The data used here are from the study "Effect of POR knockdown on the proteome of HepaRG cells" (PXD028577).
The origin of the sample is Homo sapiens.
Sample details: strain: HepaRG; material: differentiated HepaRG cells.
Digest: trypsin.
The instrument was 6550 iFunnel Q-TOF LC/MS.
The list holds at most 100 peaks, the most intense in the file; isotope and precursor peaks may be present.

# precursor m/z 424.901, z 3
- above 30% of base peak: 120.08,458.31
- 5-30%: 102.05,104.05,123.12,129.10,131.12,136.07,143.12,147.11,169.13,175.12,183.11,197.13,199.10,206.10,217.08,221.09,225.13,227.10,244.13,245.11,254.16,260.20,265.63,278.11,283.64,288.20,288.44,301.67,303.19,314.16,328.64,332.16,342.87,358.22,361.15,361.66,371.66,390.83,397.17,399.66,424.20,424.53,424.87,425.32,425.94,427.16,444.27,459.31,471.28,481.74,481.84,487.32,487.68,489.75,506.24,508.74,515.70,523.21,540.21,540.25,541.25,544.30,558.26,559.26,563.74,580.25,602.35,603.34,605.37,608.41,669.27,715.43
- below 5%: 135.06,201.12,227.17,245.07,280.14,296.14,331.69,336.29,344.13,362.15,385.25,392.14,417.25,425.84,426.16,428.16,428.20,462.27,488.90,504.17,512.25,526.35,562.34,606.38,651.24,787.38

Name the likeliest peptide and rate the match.
ISMPEIDLNLK
Confidence in the match: almost certain, 99%

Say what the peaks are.
147.11 y1
260.20 y2
487.32 y4
602.35 y5
301.67 y5 2+
715.43 y6
358.22 y6 2+
471.28 y8 2+
201.12 b2
332.16 b3
558.26 b5
129.10 y1-H2O
462.27 y8-H2O 2+
183.11 b2-H2O
314.16 b3-H2O
540.25 b5-H2O
102.05 immonium E
104.05 immonium M
559.26 b5 13C

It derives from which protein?
Neuroblast differentiation-associated protein AHNAK (AHNAK, Q09666), residues 3293 to 3303.

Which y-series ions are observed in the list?
y1, y2, y4, y5, y6 and y8.